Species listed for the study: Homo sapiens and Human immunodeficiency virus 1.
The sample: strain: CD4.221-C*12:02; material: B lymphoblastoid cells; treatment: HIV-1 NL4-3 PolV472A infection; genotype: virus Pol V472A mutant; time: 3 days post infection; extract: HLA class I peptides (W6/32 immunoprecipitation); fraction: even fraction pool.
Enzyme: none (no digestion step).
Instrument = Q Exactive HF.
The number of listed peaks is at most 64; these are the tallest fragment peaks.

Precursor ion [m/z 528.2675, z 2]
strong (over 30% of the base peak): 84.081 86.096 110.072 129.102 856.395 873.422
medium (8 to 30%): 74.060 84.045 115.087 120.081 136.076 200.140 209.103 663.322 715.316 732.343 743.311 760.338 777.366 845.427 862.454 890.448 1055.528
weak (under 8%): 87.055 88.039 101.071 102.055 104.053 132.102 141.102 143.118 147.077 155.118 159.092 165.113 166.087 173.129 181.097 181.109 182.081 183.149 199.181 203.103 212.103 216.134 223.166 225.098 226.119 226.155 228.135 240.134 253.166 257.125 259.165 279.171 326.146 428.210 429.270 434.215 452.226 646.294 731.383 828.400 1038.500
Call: HAKDPNNLF
P(correct): 99%
Formula: C47H70N14O14 | Error: +0.8 ppm | Intensity explained: 54% | Cleavages seen: 5 of 8 | Organism: Homo sapiens
Assignments:
- y1, 166.087
- y2, 279.171
- b2, 209.103
- b4, 452.226
- b6, 663.322
- b7, 777.366
- b8, 890.448
- b4-H2O, 434.215
- b6-NH3, 646.294
- b7-NH3, 760.338
- b8-NH3, 873.422
- a2, 181.109
- a8, 862.454
- precursor, 1055.528
- int. PNN, 326.146
- immonium K-NH3, 84.081
- immonium L/I, 86.096
- immonium N, 87.055
- immonium D, 88.039
- immonium H, 110.072
- immonium F, 120.081